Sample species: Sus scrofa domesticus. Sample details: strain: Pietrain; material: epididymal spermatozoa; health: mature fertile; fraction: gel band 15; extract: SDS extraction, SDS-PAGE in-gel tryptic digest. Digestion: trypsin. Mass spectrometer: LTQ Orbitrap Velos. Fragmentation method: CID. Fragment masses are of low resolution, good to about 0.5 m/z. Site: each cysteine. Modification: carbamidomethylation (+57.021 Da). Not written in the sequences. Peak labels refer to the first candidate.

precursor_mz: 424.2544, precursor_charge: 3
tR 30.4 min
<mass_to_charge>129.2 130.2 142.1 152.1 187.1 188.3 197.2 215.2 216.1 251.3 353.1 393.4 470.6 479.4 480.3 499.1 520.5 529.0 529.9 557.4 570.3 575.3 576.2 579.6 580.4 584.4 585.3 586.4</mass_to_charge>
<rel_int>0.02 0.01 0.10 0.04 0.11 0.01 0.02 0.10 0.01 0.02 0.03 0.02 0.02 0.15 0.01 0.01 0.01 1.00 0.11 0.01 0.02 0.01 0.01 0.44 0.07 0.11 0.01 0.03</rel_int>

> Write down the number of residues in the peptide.
Residues: 11.

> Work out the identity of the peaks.
- y2++, 152.1
- y5, 586.4
- y8++, 479.4
- y9++, 529.0
- y9+++, 353.1
- y10++, 579.6
- b2, 215.2
- b5, 557.4
- a2, 187.1

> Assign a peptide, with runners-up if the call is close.
ITVENQGILKR
Estimated confidence: secure
Next best: none in contention

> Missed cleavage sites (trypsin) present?
The count is 1, after K10.

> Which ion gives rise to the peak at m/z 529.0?
It is y9++ at m/z 529.0: the last 9 residues (VENQGILKR), charge 2+.

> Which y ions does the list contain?
y2, y5, y8, y9 and y10.